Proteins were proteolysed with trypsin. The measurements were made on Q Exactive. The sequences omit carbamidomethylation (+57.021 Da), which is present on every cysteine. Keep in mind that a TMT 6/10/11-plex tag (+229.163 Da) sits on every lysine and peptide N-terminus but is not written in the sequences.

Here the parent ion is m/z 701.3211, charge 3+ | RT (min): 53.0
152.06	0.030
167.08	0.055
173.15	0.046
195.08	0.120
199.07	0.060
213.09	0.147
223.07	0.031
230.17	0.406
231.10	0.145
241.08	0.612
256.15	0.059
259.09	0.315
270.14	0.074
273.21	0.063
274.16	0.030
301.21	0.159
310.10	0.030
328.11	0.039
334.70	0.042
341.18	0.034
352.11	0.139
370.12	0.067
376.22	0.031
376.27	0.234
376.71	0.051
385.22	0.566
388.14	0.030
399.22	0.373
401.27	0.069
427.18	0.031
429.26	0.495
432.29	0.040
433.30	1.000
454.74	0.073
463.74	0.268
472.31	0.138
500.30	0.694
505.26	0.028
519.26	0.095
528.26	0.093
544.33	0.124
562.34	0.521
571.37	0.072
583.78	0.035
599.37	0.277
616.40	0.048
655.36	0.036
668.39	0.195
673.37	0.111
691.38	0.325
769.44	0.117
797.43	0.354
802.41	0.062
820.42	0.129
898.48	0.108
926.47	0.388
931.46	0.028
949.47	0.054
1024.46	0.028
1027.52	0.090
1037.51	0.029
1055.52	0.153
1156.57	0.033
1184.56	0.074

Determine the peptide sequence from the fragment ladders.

The precursor ion at m/z 701.3211 carries charge 3+, so its neutral mass is 2100.941 Da.

y series, C-terminal end first, starting from the mass of water plus a proton (19.018):
y1 376.27: +357.25 = K(+229.16)
y2 433.30: +57.03 = G
y3 562.34: +129.04 = E
y4 691.38: +129.04 = E
y5 820.42: +129.04 = E
y6 949.47: +129.05 = E
From the last y ion to the whole peptide (MH+): 1152.48 = a gap, not read here

b series | from N-terminus | start H+ (1.007):
b1 301.21: +300.20 = A with the terminal +229.16
b2 429.26: +128.05 = Q
b3 500.30: +71.04 = A
b4 599.37: +99.07 = V
b(n) 1024.46: +425.09 = a gap, not read here

Joining the ladders at b 1024.46 and y 949.47: 129.03 = E

Combined: AQAV(425.09 Da)EEEEEGK. These steps give only the mass of each gap.

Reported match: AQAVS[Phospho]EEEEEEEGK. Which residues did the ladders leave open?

425.09: S[Phospho]EE, 425.084 by calculation
Its calculated mass is 2100.951 Da, and the precursor gives 2100.941.

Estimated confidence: 99%
Fragment assignments:
230.17: tag ion
231.10: int EE-CO
241.08: int EE-H2O
259.09: int EE
273.21: a1
301.21: b1
370.12: int EEE-H2O
376.27: y1
388.14: int EEE
401.27: a2
429.26: b2
433.30: y2
472.31: a3
500.30: b3
544.33: y3-H2O
562.34: y3
571.37: a4
599.37: b4
668.39: b5-H3PO4
673.37: y4-H2O
691.38: y4
797.43: b6-H3PO4
802.41: y5-H2O
820.42: y5
926.47: b7-H3PO4
931.46: y6-H2O
949.47: y6
1024.46: b7
1055.52: b8-H3PO4
1184.56: b9-H3PO4